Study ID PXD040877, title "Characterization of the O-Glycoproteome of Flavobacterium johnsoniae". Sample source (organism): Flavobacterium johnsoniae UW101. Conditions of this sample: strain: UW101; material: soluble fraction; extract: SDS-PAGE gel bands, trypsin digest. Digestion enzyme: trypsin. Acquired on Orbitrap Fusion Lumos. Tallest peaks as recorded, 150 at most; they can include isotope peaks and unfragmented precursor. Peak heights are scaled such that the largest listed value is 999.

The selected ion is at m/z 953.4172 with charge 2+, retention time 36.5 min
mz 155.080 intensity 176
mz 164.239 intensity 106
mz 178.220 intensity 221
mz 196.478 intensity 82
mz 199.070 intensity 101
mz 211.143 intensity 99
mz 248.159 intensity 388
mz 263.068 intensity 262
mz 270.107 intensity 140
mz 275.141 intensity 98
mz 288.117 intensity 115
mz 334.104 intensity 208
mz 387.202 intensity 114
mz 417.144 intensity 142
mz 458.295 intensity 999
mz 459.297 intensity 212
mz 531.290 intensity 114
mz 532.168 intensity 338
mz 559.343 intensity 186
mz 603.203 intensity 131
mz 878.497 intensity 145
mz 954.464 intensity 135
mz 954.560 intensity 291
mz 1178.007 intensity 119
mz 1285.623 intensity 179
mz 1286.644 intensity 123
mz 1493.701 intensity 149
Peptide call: ESAM[+15.9949]DAYEDFTATPLTK
Match probability: 90%
Modifications: oxidation on M4
Calculated monoisotopic mass: 1904.8350 Da
Precursor error: -7.9 ppm
Intensity explained: 68%
Source protein: Sodium/hydrogen exchanger (Fjoh_4708, A5FAS1)
Taxon: Flavobacterium johnsoniae
What each peak is:
* 248.16 = y2
* 458.30 = y4
* 559.34 = y5
* 878.50 = y8
* 1285.62 = y11
* 288.12 = b3
* 199.07 = b2-18
* 270.11 = b3-18
* 417.14 = b4-18
* 532.17 = b5-18
* 603.20 = b6-18
* 211.14 = internal PL
* 263.07 = internal M[+15.9949]D
* 334.10 = internal AM[+15.9949]D
* 459.30 = y4 iso1